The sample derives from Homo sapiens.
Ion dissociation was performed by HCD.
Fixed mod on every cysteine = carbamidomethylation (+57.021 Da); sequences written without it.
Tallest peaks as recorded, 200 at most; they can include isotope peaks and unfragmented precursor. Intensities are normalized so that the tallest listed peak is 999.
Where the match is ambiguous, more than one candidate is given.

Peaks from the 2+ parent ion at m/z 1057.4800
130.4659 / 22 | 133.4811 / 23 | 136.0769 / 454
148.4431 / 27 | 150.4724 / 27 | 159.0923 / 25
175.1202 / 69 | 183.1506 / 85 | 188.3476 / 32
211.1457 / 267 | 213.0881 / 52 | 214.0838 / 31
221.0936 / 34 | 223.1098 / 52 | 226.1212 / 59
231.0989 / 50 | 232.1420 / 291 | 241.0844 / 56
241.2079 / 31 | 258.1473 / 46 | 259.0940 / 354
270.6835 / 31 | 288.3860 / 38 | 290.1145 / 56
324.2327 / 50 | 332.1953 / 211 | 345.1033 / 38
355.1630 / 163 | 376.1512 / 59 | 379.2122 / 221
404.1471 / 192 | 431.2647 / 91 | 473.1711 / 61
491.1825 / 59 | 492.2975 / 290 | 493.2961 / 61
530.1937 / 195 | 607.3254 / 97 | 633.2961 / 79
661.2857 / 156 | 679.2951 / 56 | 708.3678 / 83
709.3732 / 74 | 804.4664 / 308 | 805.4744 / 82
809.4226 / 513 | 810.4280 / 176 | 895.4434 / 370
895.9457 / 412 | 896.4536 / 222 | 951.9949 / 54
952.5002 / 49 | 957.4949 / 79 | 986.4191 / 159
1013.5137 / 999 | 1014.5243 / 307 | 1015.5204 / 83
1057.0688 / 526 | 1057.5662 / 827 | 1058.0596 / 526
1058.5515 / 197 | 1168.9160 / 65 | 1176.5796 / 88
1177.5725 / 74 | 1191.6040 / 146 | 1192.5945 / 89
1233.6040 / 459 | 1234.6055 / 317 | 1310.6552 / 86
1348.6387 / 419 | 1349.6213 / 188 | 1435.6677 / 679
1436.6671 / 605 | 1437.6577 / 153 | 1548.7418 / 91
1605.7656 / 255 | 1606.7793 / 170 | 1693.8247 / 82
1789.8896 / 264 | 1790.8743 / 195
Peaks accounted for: y1 = 175.1202, y2 = 232.1420, y3 = 379.2122, y4 = 492.2975, y5 = 607.3254, y6 = 708.3678, y7 = 809.4226, y9 = 1013.5137, y10 = 1176.5796, y11 = 1233.6040, y12 = 1348.6387, y13 = 1435.6677, y14 = 1548.7418, y15 = 1605.7656, b2 = 259.0940, b6 = 679.2951, b2-H2O = 241.0844, b3-H2O = 404.1471, b4-H2O = 491.1825, b6-H2O = 661.2857, a2 = 231.0989, GY internal = 221.0936, SGL internal = 258.1473, immonium Y = 136.0769, y4 isotope = 493.2961, y6 isotope = 709.3732, y7 isotope = 810.4280, y9 isotope = 1014.5243, y9 2nd isotope = 1015.5204, y11 isotope = 1234.6055, y13 isotope = 1436.6671, y15 isotope = 1606.7793
First choice: EEYSGLSDGYGFTTDLFGR (0.99)
PTMs: none
Formula: C94H132N22O34
Calculated mass: 2112.9276 Da
Precursor mass error: +8.4 ppm
Bond coverage: 15 of 18
Protein match: Heterogeneous nuclear ribonucleoprotein F (HNRNPF, P52597)
Protein positions: 244-262
Species: Homo sapiens
Neutral mass: 2112.945 Da
Order not shown by the fragments: Y3-S4, G11-F12